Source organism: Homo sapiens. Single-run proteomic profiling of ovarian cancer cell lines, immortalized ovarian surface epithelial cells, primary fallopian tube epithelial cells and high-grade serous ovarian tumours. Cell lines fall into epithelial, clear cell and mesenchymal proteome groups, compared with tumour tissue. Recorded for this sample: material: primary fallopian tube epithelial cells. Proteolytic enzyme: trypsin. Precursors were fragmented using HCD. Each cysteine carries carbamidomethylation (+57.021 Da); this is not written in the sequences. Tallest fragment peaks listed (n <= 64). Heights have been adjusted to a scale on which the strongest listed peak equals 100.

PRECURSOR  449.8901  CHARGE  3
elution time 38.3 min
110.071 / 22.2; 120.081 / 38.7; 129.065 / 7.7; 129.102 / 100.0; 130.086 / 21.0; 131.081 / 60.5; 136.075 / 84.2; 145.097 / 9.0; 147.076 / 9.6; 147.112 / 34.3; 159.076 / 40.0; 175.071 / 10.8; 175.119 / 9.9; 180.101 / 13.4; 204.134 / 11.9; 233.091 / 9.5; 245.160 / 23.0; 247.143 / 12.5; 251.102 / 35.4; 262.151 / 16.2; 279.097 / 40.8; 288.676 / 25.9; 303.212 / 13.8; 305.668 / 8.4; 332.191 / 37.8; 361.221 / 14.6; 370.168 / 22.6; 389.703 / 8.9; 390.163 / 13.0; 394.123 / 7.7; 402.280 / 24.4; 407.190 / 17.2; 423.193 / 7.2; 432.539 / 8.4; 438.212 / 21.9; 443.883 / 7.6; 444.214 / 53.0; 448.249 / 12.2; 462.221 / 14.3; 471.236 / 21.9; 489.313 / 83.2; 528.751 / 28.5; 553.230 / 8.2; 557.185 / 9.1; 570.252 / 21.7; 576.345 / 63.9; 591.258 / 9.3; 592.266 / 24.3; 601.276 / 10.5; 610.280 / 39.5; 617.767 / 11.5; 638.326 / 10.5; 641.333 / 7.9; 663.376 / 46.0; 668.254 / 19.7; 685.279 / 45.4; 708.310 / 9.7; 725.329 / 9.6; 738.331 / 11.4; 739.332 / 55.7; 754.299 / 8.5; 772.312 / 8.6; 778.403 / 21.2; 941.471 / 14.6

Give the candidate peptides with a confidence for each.
KYDYDSSSVRK
Chance of being right: 99%

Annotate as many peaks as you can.
y1-H2O+ (129.102), y1-NH3+ (130.086), imm(Y) (136.075), SS-CO internal (147.076), y1+ (147.112), SS internal (175.071), y4++ (245.160), YD-CO internal (251.102), YD internal (279.097), y5++ (288.676), y2+ (303.212), y6++ (332.191), y7++ (389.703), b3-NH3+ (390.163), DYD internal (394.123), y3+ (402.280), b3+ (407.190), parent-H2O+++ (443.883), parent-NH3+++ (444.214), y8++ (471.236), y4+ (489.313), y9++ (528.751), b4-NH3+ (553.230), YDYD internal (557.185), b4+ (570.252), y5+ (576.345), b10-H2O++ (592.266), b10++ (601.276), y10++ (610.280), y6+ (663.376), b5-NH3+ (668.254), b5+ (685.279), b6-H2O+ (754.299), b6+ (772.312), y7+ (778.403), y8+ (941.471)

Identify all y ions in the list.
y1, y2, y3, y4, y5, y6, y7, y8, y9 and y10.